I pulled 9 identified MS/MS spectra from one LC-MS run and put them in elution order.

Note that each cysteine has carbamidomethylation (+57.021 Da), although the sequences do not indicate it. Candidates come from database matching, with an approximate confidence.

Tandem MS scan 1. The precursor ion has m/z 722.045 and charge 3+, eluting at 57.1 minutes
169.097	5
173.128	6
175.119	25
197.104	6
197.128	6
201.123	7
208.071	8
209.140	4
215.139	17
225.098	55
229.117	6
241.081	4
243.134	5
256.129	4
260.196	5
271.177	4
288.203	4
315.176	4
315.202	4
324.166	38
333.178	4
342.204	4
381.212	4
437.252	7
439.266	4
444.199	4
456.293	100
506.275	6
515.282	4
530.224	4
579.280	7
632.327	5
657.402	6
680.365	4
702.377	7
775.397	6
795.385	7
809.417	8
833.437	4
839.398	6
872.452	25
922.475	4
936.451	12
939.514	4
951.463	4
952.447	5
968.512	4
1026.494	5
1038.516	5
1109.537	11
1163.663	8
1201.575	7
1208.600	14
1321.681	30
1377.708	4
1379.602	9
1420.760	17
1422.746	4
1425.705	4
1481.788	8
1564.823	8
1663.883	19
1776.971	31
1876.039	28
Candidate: SHVIVM[Oxidation]AATNRPNSVDPALR [good, 90%]
Modifications: oxidation on M6; Bond coverage: 8 of 19; Organism: Schistosoma mansoni; Measured neutral mass: 2163.113 Da; Order taken from the database: S1-H2, V5-M6, A7-R11, P12-D16, P17-A18
Identified fragments:
  456.293 y4
  225.098 b2
  324.166 b3
  1776.971 y17-CH4SO
  1876.039 y18-CH4SO
  175.119 y1
  1663.883 y16-CH4SO
  1564.823 y15-CH4SO
  1481.788 y14
  437.252 b4
  197.104 a2
  439.266 y4-NH3
  333.178 b6-H2O²⁺
  271.177 y2-NH3
  288.203 y2
  968.512 y9
Likely interfering peptide: APSIHPPYGDM[Oxidation]IK (2+, m/z 721.36): b2 169.097, b3 256.129, y2 260.196, b5 506.275, y5 579.280, y7 839.398, y8 936.451

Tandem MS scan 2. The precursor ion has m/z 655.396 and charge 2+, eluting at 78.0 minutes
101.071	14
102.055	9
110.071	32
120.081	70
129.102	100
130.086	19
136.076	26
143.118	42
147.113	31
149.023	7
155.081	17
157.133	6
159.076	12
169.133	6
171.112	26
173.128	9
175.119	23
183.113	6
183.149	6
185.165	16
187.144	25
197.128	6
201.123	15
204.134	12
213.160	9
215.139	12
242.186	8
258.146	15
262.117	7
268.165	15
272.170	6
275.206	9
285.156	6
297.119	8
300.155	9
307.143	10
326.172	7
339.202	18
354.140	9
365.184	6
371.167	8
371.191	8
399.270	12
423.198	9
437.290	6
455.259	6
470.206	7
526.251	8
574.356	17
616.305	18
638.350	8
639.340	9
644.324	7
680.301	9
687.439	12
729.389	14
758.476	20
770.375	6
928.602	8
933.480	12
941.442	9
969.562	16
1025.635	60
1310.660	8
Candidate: GLNPGLAIGEIKK [firm, 99%]
Modifications: none; Bond coverage: 7 of 12; Organism: Schistosoma mansoni; Measured neutral mass: 1308.777 Da; Order taken from the database: G1-L2, P4-L6, G9-I11
Identified fragments:
  129.102 y1-H2O
  1025.635 y10
  143.118 a2
  147.113 y1
  171.112 b2
  758.476 y7
  130.086 y1-NH3
  339.202 int(PGLA)
  574.356 y5
  268.165 int(PGL)
  687.439 y6
  102.055 Imm-E
  275.206 y2
  300.155 int(IGE)
  371.191 int(AIGE)
  285.156 b3
  365.184 b4-NH3

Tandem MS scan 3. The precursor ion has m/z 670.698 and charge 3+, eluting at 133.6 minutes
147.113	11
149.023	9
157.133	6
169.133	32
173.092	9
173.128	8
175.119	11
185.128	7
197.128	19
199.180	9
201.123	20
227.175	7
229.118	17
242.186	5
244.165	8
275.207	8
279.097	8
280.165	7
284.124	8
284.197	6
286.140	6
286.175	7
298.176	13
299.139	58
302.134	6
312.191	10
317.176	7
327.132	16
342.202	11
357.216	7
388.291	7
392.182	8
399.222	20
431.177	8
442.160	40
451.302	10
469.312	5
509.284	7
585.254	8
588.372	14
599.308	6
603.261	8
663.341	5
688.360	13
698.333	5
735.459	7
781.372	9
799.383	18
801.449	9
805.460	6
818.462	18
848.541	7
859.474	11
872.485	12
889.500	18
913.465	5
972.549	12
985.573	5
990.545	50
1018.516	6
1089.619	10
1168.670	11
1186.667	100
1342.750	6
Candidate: YYDLLGVPVTATEAEIKK [firm, 99%]
Modifications: none; Bond coverage: 12 of 17; Organism: Schistosoma mansoni; Measured neutral mass: 2009.072 Da; Order taken from the database: G6-V7, T12-E13, A14-E15
Identified fragments:
  1186.667 y11
  299.139 a2
  990.545 y9
  442.160 b3
  169.133 int(VP-CO)
  201.123 int(VT)
  399.222 int(DLLG)
  197.128 int(VP)
  889.500 y8
  818.462 y7
  229.118 int(DL)
  327.132 b2
  588.372 y5
  298.176 int(PVT)
  147.113 y1
  342.202 int(DLL)
  1168.670 y11-H2O
  1089.619 y10
  173.092 int(TA)
  199.180 int(LL-CO)
  173.128 int(VT-CO)
  284.124 int(ATE-H2O)
  275.207 y2
  431.177 int(TEAE)
  392.182 int(YDL)
  279.097 int(YD)
  286.175 y5-NH3²⁺
  280.165 int(PVT-H2O)
  227.175 int(LL)
  388.291 y3
  302.134 int(ATE)
  284.197 int(LLG)
  1342.750 y13
  242.186 int(IK)

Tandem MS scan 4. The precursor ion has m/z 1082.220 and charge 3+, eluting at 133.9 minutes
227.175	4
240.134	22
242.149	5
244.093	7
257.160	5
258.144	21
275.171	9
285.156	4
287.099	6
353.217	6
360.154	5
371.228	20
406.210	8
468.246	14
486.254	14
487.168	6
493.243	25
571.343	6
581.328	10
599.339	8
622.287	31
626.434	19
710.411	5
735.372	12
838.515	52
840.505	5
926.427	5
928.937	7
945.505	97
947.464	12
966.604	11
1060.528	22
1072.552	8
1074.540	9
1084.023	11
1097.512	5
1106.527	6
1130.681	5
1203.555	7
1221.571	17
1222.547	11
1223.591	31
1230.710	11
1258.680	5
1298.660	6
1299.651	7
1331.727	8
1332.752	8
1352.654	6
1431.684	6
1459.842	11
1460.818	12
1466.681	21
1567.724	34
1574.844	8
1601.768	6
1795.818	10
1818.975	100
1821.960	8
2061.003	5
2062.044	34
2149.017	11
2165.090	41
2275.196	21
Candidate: GETGGGDGVQILVNEPFDQTTYKPDRPLLK [good, 90%]
Modifications: none; Bond coverage: 9 of 29; Organism: Schistosoma mansoni; Measured neutral mass: 3243.638 Da; Order taken from the database: G1-V13, N14-E15, P16-F17, Q19-T20, T21-Y22, R26-K30
Identified fragments:
  1818.975 y15
  838.515 y7
  2062.044 y17
  371.228 y6²⁺
  626.434 y5
  1230.710 y10
  966.604 y8
  1459.842 y12
  1574.844 y13
  1072.552 y18-NH3²⁺
  287.099 int(GGGD)
  360.154 int(PFD)
  285.156 int(GVQ)

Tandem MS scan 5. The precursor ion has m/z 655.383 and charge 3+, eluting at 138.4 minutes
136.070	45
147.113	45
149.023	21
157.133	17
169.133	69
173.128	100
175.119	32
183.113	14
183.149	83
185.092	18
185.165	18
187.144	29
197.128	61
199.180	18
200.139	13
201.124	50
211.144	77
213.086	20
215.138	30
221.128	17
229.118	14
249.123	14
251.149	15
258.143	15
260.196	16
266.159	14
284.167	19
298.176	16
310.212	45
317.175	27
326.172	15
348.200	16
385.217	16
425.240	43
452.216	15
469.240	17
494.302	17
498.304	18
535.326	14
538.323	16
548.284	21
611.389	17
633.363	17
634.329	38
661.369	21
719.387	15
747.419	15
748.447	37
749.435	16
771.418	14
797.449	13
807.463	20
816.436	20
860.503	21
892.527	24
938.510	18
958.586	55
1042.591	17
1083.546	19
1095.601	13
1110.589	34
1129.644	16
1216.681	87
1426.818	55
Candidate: LPVIDPISGNPLHILTHK [firm, 99%]
Modifications: none; Bond coverage: 14 of 17; Organism: Schistosoma mansoni; Measured neutral mass: 1963.127 Da; Order taken from the database: L1-P2, P6-I7, P11-L12
Identified fragments:
  1216.681 b12
  183.149 a2
  211.144 b2
  958.586 y8
  1426.818 y13
  147.113 y1
  310.212 b3
  425.240 int(PVID)
  748.447 b7
  892.527 b9
  284.167 y2
  498.304 y4
  469.240 int(PISGN)
  611.389 y5
  298.176 int(PIS)
  1129.644 y10
  348.200 int(PLH)
  538.323 b5
  385.217 y3
  258.143 int(ISG)
  326.172 int(IDP)
  266.159 y2-H2O
  771.418 y14²⁺

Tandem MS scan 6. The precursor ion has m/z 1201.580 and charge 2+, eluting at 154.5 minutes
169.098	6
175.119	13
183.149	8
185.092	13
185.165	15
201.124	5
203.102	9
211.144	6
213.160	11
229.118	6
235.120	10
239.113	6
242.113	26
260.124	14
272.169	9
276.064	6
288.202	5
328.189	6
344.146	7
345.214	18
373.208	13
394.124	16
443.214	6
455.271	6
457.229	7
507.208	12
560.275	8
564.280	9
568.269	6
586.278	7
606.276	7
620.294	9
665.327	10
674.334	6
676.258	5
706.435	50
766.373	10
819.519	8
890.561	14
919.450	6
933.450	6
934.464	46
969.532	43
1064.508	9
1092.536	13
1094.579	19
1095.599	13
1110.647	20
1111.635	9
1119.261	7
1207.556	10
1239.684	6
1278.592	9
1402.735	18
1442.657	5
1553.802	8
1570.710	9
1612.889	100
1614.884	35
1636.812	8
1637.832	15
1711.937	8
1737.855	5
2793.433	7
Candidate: VLYDDLIEYADGTPATTSQMAK [good, 90%]
Modifications: none; Bond coverage: 10 of 21; Organism: Schistosoma mansoni; Measured neutral mass: 2401.145 Da; Order taken from the database: V1-L2, Y3-D5, E8-Y9, G12-T13, P14-A15, S18-K22
Identified fragments:
  934.464 y9
  185.165 a2
  1092.536 y11
  213.160 b2
  665.327 y6
  766.373 y7
  1207.556 y12
  1570.710 y15
  1278.592 y13
  564.280 y5
  606.276 b5
  201.124 y2-NH3

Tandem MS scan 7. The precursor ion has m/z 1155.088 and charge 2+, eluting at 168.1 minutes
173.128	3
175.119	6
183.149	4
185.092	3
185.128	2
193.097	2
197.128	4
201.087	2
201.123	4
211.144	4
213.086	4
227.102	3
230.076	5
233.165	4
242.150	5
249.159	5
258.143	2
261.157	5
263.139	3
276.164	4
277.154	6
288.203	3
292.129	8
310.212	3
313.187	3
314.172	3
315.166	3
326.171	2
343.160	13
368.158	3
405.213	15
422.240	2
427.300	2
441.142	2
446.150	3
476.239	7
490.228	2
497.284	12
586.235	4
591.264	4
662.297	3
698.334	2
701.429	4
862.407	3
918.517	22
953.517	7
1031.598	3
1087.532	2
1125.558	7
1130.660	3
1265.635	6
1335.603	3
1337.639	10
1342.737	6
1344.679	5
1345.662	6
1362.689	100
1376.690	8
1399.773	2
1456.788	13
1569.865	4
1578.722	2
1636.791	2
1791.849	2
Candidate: TDNDFFLGGPDVLPPGAVPPGAR [good, 90%]
Modifications: none; Bond coverage: 10 of 22; Organism: Schistosoma mansoni; Measured neutral mass: 2308.161 Da; Order taken from the database: T1-D4, P10-D11, P14-V18, P19-A22
Identified fragments:
  918.517 y10
  1456.788 y16
  497.284 y5
  175.119 y1
  1342.737 y14
  1569.865 y17
  446.150 b4
  1130.660 y12
  1031.598 y11
  1399.773 y15
Likely interfering peptide: NDLFLQLQTEQDSLADAEEK (2+, m/z 1154.05): b2 230.076, b3 343.160, b4 490.228, y5 591.264, y6 662.297

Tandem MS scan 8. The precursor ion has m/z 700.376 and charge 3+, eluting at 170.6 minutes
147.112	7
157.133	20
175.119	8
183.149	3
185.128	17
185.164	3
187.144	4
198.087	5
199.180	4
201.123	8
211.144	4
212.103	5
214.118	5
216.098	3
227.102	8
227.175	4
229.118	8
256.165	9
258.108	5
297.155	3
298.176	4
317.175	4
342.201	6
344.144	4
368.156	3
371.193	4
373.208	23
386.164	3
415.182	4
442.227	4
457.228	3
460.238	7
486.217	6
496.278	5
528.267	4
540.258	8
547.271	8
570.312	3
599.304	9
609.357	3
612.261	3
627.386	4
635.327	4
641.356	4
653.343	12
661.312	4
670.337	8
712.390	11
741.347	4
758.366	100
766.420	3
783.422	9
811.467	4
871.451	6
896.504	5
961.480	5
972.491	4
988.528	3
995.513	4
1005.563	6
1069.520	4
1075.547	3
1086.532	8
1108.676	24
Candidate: HTVAMLLGDGVGPELLSYVK [good, 90%]
Modifications: none; Bond coverage: 8 of 19; Organism: Schistosoma mansoni; Measured neutral mass: 2098.106 Da; Order taken from the database: H1-M5, G8-G10, G12-L15, S17-V19
Identified fragments:
  653.343 b6
  540.258 b5
  147.112 y1
  1005.563 y9
  496.278 y4
  635.327 b6-H2O
  995.513 b10
  766.420 b7
  988.528 y9-NH3
  609.357 y5

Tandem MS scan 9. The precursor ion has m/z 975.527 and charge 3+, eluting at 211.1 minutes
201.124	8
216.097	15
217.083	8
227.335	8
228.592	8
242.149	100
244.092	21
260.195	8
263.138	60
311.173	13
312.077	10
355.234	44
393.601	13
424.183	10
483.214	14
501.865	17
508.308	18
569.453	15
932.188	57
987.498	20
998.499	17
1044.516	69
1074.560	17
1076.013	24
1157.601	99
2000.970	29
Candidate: IQLINNM[Oxidation]LDKVNELIIGGGMAYTFLK [good, 90%]
Modifications: oxidation on M7; Bond coverage: 7 of 25; Measured neutral mass: 2923.559 Da; Order taken from the database: I1-Q2, I4-I15, G18-Y22, T23-F24, L25-K26
Identified fragments:
  242.149 b2
  1157.601 y11
  1044.516 y10
  355.234 b3
  244.092 int(NE)
  987.498 y9
  508.308 y4
  216.097 int(NE-CO)
  260.195 y2

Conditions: The sample was sourced from Schistosoma mansoni. Conditions of this sample: material: male posterior third (back end); time: adult, 45 days after mouse infection; sex: male. The peptides result from digestion with trypsin.